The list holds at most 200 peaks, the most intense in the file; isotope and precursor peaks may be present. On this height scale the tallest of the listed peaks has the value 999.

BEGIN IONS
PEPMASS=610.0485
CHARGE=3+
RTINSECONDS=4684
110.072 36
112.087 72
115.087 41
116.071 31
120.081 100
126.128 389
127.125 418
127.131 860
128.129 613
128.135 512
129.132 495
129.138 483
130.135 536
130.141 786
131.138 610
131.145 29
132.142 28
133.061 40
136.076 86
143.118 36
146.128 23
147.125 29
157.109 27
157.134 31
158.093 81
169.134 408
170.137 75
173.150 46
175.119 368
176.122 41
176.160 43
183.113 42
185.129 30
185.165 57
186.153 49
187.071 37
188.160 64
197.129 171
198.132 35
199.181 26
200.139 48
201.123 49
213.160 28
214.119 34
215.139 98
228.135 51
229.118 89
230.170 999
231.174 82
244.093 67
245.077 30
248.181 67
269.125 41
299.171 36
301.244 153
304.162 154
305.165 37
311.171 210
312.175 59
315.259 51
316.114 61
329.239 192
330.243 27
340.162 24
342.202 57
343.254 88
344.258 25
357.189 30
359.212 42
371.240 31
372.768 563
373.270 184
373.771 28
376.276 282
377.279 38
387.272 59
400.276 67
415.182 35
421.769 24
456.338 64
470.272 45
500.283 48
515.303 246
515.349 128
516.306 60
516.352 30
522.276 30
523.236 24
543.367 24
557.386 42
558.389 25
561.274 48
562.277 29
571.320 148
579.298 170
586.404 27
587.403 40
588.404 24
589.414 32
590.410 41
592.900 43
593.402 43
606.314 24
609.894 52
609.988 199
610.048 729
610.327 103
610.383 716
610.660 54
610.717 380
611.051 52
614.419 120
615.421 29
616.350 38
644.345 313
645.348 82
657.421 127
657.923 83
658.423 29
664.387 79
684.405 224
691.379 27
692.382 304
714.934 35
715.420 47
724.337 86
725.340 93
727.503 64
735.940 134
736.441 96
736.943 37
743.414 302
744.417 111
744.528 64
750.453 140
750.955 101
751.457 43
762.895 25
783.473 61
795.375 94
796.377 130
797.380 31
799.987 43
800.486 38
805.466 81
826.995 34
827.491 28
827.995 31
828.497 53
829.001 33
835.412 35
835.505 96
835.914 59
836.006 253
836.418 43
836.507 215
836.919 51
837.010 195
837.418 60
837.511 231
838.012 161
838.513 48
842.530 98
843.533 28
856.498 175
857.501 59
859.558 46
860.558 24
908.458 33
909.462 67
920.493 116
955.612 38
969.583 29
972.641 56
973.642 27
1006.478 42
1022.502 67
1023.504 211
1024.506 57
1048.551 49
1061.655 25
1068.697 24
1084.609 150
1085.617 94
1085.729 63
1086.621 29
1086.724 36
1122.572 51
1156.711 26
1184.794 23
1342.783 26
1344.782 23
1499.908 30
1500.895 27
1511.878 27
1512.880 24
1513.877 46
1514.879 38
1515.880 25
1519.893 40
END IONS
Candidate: [+229.1629]-VADEVLLDLVRK[+229.1629]
Probability: 99%
Lower-ranked matches: nothing close
Mods: a TMT 6/10/11-plex tag on the N-terminus and a TMT 6/10/11-plex tag on K12; Calculated mass: 1827.1235 Da; Explained intensity: 61%; Cleavages seen: 9 of 11; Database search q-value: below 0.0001; Stretches of unproven order: L9-R11
Peak identities:
m/z 376.276: y1
m/z 744.528: y4
m/z 372.768: y4^2
m/z 859.558: y5
m/z 972.641: y6
m/z 1085.729: y7
m/z 543.367: y7^2
m/z 1184.794: y8
m/z 592.900: y8^2
m/z 657.421: y9^2
m/z 714.934: y10^2
m/z 1499.908: y11
m/z 750.453: y11^2
m/z 329.239: b1
m/z 400.276: b2
m/z 515.303: b3
m/z 644.345: b4
m/z 743.414: b5
m/z 856.498: b6
m/z 969.583: b7
m/z 1084.609: b8
m/z 515.349: y2-NH3
m/z 614.419: y3-NH3
m/z 727.503: y4-NH3
m/z 842.530: y5-NH3
m/z 421.769: y5-NH3^2
m/z 955.612: y6-NH3
m/z 1068.697: y7-NH3
m/z 301.244: a1
m/z 616.350: a4
m/z 715.420: a5
m/z 828.497: a6
m/z 610.048: precursor^3
m/z 316.114: internal ADE
m/z 342.202: internal EVL
m/z 415.182: internal ADEV
m/z 112.087: immonium R-NH3
m/z 230.170: intact tag
m/z 126.128: reporter ion
m/z 127.125: reporter ion
m/z 127.131: reporter ion
m/z 128.129: reporter ion
m/z 128.135: reporter ion
m/z 129.132: reporter ion
m/z 129.138: reporter ion
m/z 130.135: reporter ion
m/z 130.141: reporter ion
m/z 131.138: reporter ion
m/z 131.145: reporter ion
m/z 132.142: reporter ion M+1
m/z 231.174: intact tag M+1
m/z 330.243: b1 M+1
m/z 373.270: y4^2 M+1
m/z 373.771: y4^2 M+2
m/z 377.279: y1 M+1
m/z 516.306: b3 M+1
m/z 516.352: y2-NH3 M+1
m/z 593.402: y8^2 M+1
m/z 610.383: precursor^3 M+1
m/z 610.717: precursor^3 M+2
m/z 611.051: precursor^3 M+3
m/z 615.421: y3-NH3 M+1
m/z 645.348: b4 M+1
m/z 657.923: y9^2 M+1
m/z 658.423: y9^2 M+2
m/z 744.417: b5 M+1
m/z 750.955: y11^2 M+1
m/z 751.457: y11^2 M+2
m/z 843.533: y5-NH3 M+1
m/z 857.501: b6 M+1
m/z 860.558: y5 M+1
m/z 973.642: y6 M+1
m/z 1085.617: b8 M+1
m/z 1086.621: b8 M+2
m/z 1086.724: y7 M+1
Probably co-isolated: [+229.1629]-EYGLIDQVIAERPV/3 at m/z 611.01, with y2 215.139, y3 371.240, y4 500.283, b2 522.276, y5 571.320, b3 579.298, y6 684.405, b4 692.382, y7 783.473, b5 805.466, b6 920.493, b7 1048.551

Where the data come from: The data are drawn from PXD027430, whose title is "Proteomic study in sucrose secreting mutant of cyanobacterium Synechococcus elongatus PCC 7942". The sample under study is from Synechococcus elongatus PCC 7942 = FACHB-805. Proteomic analysis of a Synechococcus elongatus PCC 7942 strain engineered for inducible sucrose secretion, to see how sucrose export changes the proteome. Samples were TMT-labelled and pooled, so the single run holds several conditions mixed together. Sample details: strain: PCC 7942. Peptides were generated by digestion with trypsin. Instrument of acquisition: Q Exactive HF.